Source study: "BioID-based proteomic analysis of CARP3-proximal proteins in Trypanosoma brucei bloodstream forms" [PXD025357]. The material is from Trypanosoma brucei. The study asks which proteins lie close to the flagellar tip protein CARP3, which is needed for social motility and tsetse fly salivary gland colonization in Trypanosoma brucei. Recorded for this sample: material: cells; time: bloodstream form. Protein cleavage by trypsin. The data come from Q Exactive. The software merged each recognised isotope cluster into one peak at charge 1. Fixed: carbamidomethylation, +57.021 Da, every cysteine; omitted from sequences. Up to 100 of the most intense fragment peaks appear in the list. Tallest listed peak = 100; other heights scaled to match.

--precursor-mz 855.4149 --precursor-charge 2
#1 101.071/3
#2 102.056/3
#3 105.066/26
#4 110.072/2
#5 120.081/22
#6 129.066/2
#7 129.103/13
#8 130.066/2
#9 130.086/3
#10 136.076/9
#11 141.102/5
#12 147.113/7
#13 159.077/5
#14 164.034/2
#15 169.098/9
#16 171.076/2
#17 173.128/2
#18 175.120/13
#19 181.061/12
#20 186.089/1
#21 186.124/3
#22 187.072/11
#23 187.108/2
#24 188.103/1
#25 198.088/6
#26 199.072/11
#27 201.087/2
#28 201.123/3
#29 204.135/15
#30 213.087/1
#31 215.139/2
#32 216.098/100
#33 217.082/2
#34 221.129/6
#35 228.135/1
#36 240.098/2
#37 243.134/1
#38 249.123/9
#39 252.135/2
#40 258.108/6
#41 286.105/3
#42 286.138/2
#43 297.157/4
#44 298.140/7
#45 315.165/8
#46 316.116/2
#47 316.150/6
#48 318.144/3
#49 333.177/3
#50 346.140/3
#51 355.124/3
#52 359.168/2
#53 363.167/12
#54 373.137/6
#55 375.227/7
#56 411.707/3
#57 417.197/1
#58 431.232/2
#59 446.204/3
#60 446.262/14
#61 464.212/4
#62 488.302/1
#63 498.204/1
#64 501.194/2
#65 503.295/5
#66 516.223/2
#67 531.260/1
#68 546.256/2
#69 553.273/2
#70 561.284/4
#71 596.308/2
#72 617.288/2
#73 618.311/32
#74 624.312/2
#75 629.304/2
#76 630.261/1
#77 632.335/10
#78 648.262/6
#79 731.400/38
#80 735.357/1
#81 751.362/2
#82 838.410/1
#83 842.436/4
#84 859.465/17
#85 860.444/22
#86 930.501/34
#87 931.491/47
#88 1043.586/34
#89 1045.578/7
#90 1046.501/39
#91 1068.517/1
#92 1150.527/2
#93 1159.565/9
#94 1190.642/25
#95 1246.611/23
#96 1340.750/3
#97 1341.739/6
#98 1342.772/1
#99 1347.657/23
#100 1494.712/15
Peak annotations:
mz,ion
147.11,y1 +K
204.14,y2 +G
333.18,y3 +E
446.26,y4 +L
561.28,y5 +D
618.31,y6 +G
731.40,y7 +I
860.44,y8 +E
931.49,y9 +A
1046.50,y10 +D
1159.57,y11 +L
1246.61,y12 +S
1347.66,y13 +T
1494.71,y14 +F
216.10,b2 +SQ
363.17,b3 +F
464.21,b4 +T
129.10,y1-H2O
130.09,y1-NH3
186.12,y2-H2O
187.11,y2-NH3
315.17,y3-H2O
316.15,y3-NH3
842.44,y8-H2O
198.09,b2-H2O
199.07,b2-NH3
346.14,b3-NH3
446.20,b4-H2O
188.10,a2
159.08,DA-CO internal
173.13,SL-CO internal
187.07,DA internal
201.09,AE internal
201.12,SL internal
215.14,EI-CO internal
221.13,FT-CO internal
243.13,EI internal
249.12,FT internal
286.14,IGD internal
316.12,DAE internal
417.20,TSLD internal
101.07,Q immonium
102.06,E immonium
120.08,F immonium
Top hit: SQFTSLDAEIGDLEGK
Assignment confidence: firm
Runners-up: none
Mods: none | Calculated mass: 1708.8156 Da | Share of listed intensity explained: 63% | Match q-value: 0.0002 | Protein: C2H2-type domain-containing protein (Tb10.70.5020, Q38BY1) | Residues: 445-460 | Organism: Trypanosoma brucei